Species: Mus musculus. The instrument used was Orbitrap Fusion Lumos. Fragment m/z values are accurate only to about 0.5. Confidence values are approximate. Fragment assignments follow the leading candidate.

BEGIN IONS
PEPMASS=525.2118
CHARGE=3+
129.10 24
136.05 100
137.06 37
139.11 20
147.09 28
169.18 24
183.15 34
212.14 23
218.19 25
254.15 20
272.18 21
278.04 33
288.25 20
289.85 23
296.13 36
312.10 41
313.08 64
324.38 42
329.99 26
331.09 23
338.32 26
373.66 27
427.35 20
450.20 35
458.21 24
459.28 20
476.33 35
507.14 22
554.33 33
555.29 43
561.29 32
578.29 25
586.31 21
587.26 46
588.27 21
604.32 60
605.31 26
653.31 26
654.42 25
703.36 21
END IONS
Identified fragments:
  147.09 y1 +K
  218.19 y2 +A
  476.33 y4 +EE
  604.32 y5 +Q
  703.36 y6 +V
  555.29 y9²⁺ +QT(+79.97)P
  129.10 y1-H2O
  458.21 y4-H2O
  586.31 y5-H2O
  296.13 b3-H3PO4
  427.35 b7-H2O²⁺
  605.31 y5 M+1
Best match: S(+79.97)PEAQT(+79.97)PVQEEAK
Probability correct: 99%
Mods: phosphorylation on S1 and phosphorylation on T6 | Monoisotopic mass: 1572.6110 Da | Explained intensity: 29% | Bonds covered: 6 of 12 | Protein: Neurofilament heavy polypeptide (Nefh, P19246) | Residues: 834-846 | Precursor neutral mass: 1572.614 Da